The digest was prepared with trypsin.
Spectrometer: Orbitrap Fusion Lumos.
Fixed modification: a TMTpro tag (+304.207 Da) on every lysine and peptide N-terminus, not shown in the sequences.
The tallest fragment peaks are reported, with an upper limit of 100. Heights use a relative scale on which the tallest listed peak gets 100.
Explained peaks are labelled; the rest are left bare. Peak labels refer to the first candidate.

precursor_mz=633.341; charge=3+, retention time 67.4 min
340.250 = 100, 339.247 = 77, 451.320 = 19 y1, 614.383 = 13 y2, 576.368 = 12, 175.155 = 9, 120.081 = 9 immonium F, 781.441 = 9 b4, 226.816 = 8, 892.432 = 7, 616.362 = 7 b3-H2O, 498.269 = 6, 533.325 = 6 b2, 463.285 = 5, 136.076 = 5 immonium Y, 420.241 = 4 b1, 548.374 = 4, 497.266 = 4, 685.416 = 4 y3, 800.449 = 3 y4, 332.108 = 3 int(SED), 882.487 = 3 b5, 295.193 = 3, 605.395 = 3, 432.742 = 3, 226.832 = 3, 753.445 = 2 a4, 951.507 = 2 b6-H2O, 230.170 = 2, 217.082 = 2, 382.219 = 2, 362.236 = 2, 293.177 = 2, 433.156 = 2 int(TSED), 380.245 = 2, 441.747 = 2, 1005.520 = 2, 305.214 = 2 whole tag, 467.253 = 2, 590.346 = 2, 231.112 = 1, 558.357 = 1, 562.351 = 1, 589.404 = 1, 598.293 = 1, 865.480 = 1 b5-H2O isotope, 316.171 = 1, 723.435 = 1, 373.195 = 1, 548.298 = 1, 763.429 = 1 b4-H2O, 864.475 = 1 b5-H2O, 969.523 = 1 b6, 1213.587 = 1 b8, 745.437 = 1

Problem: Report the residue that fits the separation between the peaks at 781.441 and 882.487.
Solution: A difference of 101.046 is observed; it matches threonine (T), residue mass 101.048.

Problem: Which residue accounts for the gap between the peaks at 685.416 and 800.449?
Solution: With a residue mass of 115.027, aspartate (D) matches the gap of 115.033.

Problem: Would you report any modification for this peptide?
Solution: No reportable modification.

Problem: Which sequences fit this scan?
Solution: DLTFTSEDAYK
Estimated confidence: 99%
Other contenders: -